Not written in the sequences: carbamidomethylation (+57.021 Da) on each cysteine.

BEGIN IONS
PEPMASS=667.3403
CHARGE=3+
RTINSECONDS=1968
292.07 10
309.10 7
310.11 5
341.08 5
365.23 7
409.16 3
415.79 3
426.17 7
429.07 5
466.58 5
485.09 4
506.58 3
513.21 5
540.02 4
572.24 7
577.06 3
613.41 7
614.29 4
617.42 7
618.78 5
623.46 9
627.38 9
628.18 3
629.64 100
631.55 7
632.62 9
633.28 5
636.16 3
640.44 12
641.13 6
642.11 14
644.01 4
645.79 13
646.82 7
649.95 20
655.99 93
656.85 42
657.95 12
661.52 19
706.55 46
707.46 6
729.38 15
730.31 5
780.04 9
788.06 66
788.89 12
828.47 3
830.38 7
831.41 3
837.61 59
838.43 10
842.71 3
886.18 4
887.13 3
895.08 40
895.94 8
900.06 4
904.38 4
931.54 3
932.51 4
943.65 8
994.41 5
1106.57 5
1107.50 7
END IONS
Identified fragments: 632.62 [y5], 729.38 [y6], 830.38 [y7], 931.54 [y8], 540.02 [y9++], 613.41 [y10++], 706.55 [y12++], 788.06 [y13++], 837.61 [y14++], 895.08 [y15++], 943.65 [y16++], 629.64 [y16+++], 426.17 [b4], 623.46 [y16-H2O+++], 309.10 [b3-H2O], 572.24 [b5-NH3], 627.38 [b11-H2O++], 661.52 [precursor-H2O+++], 730.31 [y6 M+1], 831.41 [y7 M+1]
Sequence: NPDVYVSFFTTPDEIKK
Reliability: near certain
Modified residues: none
Formula: C93H138N20O29
Calculated mass: 1998.9939 Da
Error: +2.6 ppm
Bond coverage: 11 of 16
Precursor neutral mass: 1998.999 Da

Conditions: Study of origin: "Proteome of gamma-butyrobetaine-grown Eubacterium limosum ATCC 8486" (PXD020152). Origin (species): Eubacterium limosum. Proteome of Eubacterium limosum grown on gamma-butyrobetaine to identify enzymes for its demethylation. Four biological replicate cultures were analyzed; comparison to lactate-grown cells comes from earlier datasets. Recorded for this sample: strain: ATCC 8486; genome: CP019962.1; material: cells; treatment: gamma-butyrobetaine as growth substrate; dose: 50 mM; medium: defined anaerobic low salt medium. Digestion of the proteins employed trypsin. The instrument used was Orbitrap Fusion. Fragment tolerance: 0.5 m/z.